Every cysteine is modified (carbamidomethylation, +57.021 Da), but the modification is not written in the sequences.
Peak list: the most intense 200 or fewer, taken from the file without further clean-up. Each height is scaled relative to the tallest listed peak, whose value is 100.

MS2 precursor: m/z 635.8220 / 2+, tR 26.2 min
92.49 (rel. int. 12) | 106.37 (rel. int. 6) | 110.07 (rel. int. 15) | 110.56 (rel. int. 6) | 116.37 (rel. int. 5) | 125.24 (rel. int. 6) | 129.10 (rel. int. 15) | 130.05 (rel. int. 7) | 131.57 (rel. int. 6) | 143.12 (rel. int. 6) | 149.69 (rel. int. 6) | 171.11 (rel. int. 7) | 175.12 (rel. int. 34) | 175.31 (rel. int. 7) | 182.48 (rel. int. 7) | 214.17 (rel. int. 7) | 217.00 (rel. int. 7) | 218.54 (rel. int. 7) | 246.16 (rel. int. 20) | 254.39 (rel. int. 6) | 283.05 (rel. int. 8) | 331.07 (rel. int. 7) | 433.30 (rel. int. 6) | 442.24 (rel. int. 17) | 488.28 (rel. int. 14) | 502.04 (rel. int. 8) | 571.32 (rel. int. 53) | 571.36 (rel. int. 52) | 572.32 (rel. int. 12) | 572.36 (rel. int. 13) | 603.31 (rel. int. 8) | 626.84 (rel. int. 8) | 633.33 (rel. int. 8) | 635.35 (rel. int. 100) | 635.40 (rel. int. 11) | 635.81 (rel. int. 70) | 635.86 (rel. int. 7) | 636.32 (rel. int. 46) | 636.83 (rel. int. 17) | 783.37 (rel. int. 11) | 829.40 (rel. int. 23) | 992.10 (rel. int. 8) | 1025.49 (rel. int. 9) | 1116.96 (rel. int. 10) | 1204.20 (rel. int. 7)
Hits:
1. AVRDPEDLEAR - 99%
PTMs: none
Elemental formula: C52H87N17O20
Calculated monoisotopic mass: 1269.6313 Da
Precursor mass error: -1.5 ppm
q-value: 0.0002
Source protein: Hydroxyacid-oxoacid transhydrogenase, mitochondrial (ADHFE1, A0A671TVC4)
Protein positions: 329-339
Precursor neutral mass: 1269.629 Da
Peak assignments: 143.12 a2, 171.11 b2, 175.12 y1, 246.16 y2, 442.24 b4, 488.28 y4, 603.31 y5, 783.37 b7, 829.40 y7, 1025.49 b9

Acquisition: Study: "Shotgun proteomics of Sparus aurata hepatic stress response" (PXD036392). This one is from Sparus aurata. Conditions of this sample: material: liver; trial: hypoxia; time: 48 h. The digesting enzyme was trypsin. Instrument for these spectra: Q Exactive.